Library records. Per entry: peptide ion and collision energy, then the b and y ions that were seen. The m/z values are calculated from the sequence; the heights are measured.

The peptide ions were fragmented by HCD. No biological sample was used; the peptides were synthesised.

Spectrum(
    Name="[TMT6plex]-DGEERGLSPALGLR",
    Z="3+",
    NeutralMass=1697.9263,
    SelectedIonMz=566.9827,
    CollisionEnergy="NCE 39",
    mz_array=np.array([175.12, 313.70, 345.20, 402.22, 408.71, 437.22, 458.31, 493.76, 520.32, 529.35, 531.26, 537.27, 584.84, 621.32, 626.40, 660.30, 677.88, 706.37, 713.43, 762.91, 826.51, 883.54]),
    intensity_array=np.array([0.722, 0.167, 0.167, 0.111, 0.278, 0.056, 0.111, 0.056, 0.278, 0.222, 0.667, 0.278, 1.000, 0.722, 0.667, 0.222, 0.944, 0.833, 0.333, 0.222, 0.056, 0.278]),
    annotation=["y1", "y6 2+", "b1", "b2", "b5 2+", "b6 2+", "y4", "b7 2+", "y10 2+", "y5", "b3", "b8 2+", "y11 2+", "b10 2+", "y6", "b4", "y13 2+", "b12 2+", "y7", "b13 2+", "y8", "y9"]
)

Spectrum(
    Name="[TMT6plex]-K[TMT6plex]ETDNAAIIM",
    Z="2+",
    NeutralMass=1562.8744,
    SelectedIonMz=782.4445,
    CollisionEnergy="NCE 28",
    mz_array=np.array([263.14, 523.80, 559.32, 594.83, 651.38, 707.92, 1188.66, 1301.75]),
    intensity_array=np.array([0.060, 0.030, 0.110, 0.720, 1.000, 0.350, 0.030, 0.020]),
    annotation=["y2", "b5 2+", "b6 2+", "b7 2+", "b8 2+", "b9 2+", "b7", "b8"]
)

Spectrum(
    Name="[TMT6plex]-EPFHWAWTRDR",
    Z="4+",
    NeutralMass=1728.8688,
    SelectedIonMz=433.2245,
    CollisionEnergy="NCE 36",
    mz_array=np.array([175.12, 274.15, 290.15, 359.21, 367.19, 370.70, 376.52, 402.71, 456.27, 457.90, 463.74, 495.75, 499.26, 547.29, 564.28, 603.33, 637.81, 686.34, 733.37, 740.39, 804.41, 990.49]),
    intensity_array=np.array([0.390, 0.020, 0.080, 1.000, 0.090, 0.080, 0.150, 0.460, 0.540, 0.020, 0.030, 0.930, 0.040, 0.020, 0.210, 0.780, 0.060, 0.040, 0.040, 0.080, 0.050, 0.020]),
    annotation=["y1", "y4 2+", "y2", "b1", "y5 2+", "b4 2+", "y8 3+", "y6 2+", "b2", "y10 3+", "b5 2+", "y7 2+", "b6 2+", "y4", "y8 2+", "b3", "y9 2+", "y10 2+", "y5", "b4", "y6", "y7"]
)